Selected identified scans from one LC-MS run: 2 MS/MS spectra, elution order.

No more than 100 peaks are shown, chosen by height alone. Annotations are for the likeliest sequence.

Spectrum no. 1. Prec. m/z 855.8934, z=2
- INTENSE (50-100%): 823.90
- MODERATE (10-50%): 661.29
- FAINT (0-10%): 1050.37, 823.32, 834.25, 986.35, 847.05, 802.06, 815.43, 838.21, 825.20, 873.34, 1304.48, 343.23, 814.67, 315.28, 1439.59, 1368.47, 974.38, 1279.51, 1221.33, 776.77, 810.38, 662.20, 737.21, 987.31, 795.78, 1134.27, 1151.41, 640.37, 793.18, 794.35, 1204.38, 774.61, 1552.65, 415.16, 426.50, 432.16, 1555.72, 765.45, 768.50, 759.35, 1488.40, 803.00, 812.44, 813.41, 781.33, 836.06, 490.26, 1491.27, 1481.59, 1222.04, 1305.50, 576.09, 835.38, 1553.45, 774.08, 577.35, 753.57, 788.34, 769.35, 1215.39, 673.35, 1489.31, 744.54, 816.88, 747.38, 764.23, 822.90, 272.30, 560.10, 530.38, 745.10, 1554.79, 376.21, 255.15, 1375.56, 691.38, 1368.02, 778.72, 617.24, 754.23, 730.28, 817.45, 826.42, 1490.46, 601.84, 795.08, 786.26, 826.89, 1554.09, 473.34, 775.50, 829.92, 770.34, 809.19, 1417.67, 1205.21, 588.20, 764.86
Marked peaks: y5 = 661.29, b7 = 1050.37, p-H2O 2+ = 847.05, b5 = 838.21, y7 = 873.34, y5 isotope = 662.20
Possible peptides:
1) [TMT6plex]-IM[Oxidation]SC[Carbamidomethyl]TPDTQC[Carbamidomethyl]PR: 90%
PTMs: a TMT 6/10/11-plex tag on the N-terminus, oxidation on M2, carbamidomethylation on C4 and carbamidomethylation on C10 | Elemental formula: C65[13C]4H116N19[15N]O24S3 | Precursor mass error: -0.9 ppm | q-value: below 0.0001 | Source protein: (E3-independent) E2 ubiquitin-conjugating enzyme UBE2O (Ube2o, Q6ZPJ3)

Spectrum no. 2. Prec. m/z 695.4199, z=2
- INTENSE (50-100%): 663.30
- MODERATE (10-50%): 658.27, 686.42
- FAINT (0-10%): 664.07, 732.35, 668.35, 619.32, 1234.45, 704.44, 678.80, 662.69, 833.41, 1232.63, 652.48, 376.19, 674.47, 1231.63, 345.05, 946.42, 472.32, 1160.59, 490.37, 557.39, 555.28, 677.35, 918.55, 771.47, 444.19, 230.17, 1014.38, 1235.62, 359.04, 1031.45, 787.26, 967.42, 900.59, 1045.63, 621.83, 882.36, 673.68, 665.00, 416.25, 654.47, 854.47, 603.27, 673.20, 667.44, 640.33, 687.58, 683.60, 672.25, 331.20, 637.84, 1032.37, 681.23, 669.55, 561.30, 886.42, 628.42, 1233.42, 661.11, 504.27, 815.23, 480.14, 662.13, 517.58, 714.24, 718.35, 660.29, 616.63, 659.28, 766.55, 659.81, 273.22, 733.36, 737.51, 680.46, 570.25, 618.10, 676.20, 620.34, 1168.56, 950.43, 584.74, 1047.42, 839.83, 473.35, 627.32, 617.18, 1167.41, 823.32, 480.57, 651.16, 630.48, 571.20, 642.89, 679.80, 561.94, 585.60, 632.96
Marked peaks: a4 = 658.27, b4-H2O = 668.35, y4 = 704.44, y5 = 833.41, y1 = 376.19, b1 = 345.05, y6 = 946.42, y2-H2O = 472.32, y2 = 490.37, b3 = 557.39, b4-H2O isotope = 669.55, y2-H2O isotope = 473.35
Possible peptides:
1) [TMT6plex]-DVIETINK[TMT6plex]: 90%
PTMs: a TMT 6/10/11-plex tag on the N-terminus and a TMT 6/10/11-plex tag on K8 | Elemental formula: C56[13C]8H110N12[15N]2O19 | Precursor mass error: -2.0 ppm | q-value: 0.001 | Source protein: 1-phosphatidylinositol 4,5-bisphosphate phosphodiesterase eta-2 (Plch2, A2AP18)

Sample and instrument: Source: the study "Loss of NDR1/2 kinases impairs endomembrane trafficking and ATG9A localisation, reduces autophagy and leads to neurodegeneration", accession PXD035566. In terms of species, the sample is from Mus musculus. Sample details: strain: C57BL/6J background; material: hippocampus; time: postnatal day 20; extract: total proteome (phospho-enrichment flow-through), high-pH reversed-phase fraction; tmt mix: 5 control and 5 Ndr1/2 double knockout hippocampi; fraction: high-pH fraction 4. Digested with trypsin. The measurements used Orbitrap Eclipse as the mass spectrometer and CID for fragmentation. Fragment masses are of low resolution, good to about 0.5 m/z.